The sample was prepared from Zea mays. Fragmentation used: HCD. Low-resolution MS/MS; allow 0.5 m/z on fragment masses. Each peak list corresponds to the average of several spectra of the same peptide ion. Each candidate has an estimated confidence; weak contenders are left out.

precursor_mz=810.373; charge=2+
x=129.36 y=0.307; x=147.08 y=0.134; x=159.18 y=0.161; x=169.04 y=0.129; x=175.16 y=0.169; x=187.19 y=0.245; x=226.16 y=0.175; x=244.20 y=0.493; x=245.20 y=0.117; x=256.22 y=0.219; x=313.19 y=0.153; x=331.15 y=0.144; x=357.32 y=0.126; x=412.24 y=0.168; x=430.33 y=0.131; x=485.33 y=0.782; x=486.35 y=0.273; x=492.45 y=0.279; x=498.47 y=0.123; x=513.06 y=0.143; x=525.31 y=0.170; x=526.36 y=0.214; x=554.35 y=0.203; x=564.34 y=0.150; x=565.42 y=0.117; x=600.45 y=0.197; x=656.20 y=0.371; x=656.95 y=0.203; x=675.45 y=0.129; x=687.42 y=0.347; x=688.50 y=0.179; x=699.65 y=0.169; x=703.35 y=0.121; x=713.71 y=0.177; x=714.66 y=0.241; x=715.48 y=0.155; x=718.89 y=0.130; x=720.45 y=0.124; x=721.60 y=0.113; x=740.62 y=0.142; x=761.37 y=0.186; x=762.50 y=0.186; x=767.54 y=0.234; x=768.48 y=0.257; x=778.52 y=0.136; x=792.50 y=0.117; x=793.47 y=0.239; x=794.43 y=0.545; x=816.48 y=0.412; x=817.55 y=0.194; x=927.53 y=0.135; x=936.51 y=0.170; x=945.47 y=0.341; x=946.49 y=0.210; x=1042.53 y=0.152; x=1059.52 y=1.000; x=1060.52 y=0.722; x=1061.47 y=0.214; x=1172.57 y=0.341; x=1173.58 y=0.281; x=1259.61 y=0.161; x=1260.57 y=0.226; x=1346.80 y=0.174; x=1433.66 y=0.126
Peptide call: VSSSSINEESDGPSPK 99%
Formula: C65H106N18O30 | Intensity explained: 52% | Order not fixed by the main ion series: V1-S2, G12-P13
Identified fragments:
x=129.36 y=0.307 <none>; x=147.08 y=0.134 <y1>; x=159.18 y=0.161 <a2>; x=169.04 y=0.129 <none>; x=175.16 y=0.169 <none>; x=187.19 y=0.245 <b2>; x=226.16 y=0.175 <y2-H2O>; x=244.20 y=0.493 <y2>; x=245.20 y=0.117 <none>; x=256.22 y=0.219 <b3-H2O>; x=313.19 y=0.153 <none>; x=331.15 y=0.144 <y3>; x=357.32 y=0.126 <none>; x=412.24 y=0.168 <none>; x=430.33 y=0.131 <b5-H2O>; x=485.33 y=0.782 <y5>; x=486.35 y=0.273 <y5 iso1>; x=492.45 y=0.279 <none>; x=498.47 y=0.123 <none>; x=513.06 y=0.143 <none>; x=525.31 y=0.170 <none>; x=526.36 y=0.214 <none>; x=554.35 y=0.203 <none>; x=564.34 y=0.150 <none>; x=565.42 y=0.117 <none>; x=600.45 y=0.197 <y6>; x=656.20 y=0.371 <none>; x=656.95 y=0.203 <none>; x=675.45 y=0.129 <b7>; x=687.42 y=0.347 <y7>; x=688.50 y=0.179 <y7 iso1>; x=699.65 y=0.169 <none>; x=703.35 y=0.121 <none>; x=713.71 y=0.177 <none>; x=714.66 y=0.241 <none>; x=715.48 y=0.155 <none>; x=718.89 y=0.130 <none>; x=720.45 y=0.124 <none>; x=721.60 y=0.113 <none>; x=740.62 y=0.142 <none>; x=761.37 y=0.186 <none>; x=762.50 y=0.186 <none>; x=767.54 y=0.234 <none>; x=768.48 y=0.257 <none>; x=778.52 y=0.136 <none>; x=792.50 y=0.117 <none>; x=793.47 y=0.239 <none>; x=794.43 y=0.545 <none>; x=816.48 y=0.412 <y8>; x=817.55 y=0.194 <y8 iso1>; x=927.53 y=0.135 <none>; x=936.51 y=0.170 <none>; x=945.47 y=0.341 <y9>; x=946.49 y=0.210 <y9 iso1>; x=1042.53 y=0.152 <y10-NH3>; x=1059.52 y=1.000 <y10>; x=1060.52 y=0.722 <y10 iso1>; x=1061.47 y=0.214 <none>; x=1172.57 y=0.341 <y11>; x=1173.58 y=0.281 <y11 iso1>; x=1259.61 y=0.161 <y12>; x=1260.57 y=0.226 <none>; x=1346.80 y=0.174 <y13>; x=1433.66 y=0.126 <y14>